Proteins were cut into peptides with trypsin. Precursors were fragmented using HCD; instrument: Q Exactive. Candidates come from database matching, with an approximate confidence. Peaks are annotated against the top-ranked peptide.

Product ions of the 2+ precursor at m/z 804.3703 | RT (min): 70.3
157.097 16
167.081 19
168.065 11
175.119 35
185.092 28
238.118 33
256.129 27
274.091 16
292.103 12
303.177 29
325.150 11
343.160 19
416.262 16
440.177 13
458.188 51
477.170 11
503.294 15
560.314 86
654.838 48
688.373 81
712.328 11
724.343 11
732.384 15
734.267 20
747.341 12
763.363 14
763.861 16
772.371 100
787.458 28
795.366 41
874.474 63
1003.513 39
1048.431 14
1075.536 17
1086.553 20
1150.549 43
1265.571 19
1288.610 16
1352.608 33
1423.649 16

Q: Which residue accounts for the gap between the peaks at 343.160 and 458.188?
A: Taking the difference yields 115.028, in agreement with aspartate (D), residue mass 115.027.

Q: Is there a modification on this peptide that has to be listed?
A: Yes: oxidation on M6.

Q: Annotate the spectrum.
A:
175.119 y1 +R
303.177 y2 +Q
416.262 y3 +I
503.294 y4 +S
560.314 y5 +G
688.373 y6 +Q
874.474 y8 +SV
1003.513 y9 +E
1150.549 y10 +M[Oxidation]
1265.571 y11 +D
1352.608 y12 +S
1423.649 y13 +A
712.328 y13 2+
185.092 b2 +PS
256.129 b3 +A
343.160 b4 +S
458.188 b5 +D
734.267 b7 +M[Oxidation]E
1048.431 b10 +SVQ
1086.553 y10-CH4SO
1288.610 y12-CH4SO
167.081 b2-H2O
238.118 b3-H2O
325.150 b4-H2O
440.177 b5-H2O
157.097 a2
772.371 p-CH4SO 2+
795.366 p-H2O 2+

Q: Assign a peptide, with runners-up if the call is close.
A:
- PSASDM[Oxidation]ESVQGSIQR, 0.99

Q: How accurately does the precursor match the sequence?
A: With a calculated m/z of 804.3701, the error comes to +0.2 ppm.

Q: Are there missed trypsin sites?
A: Zero missed sites.

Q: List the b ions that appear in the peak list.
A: b2, b3, b4, b5, b7 and b10.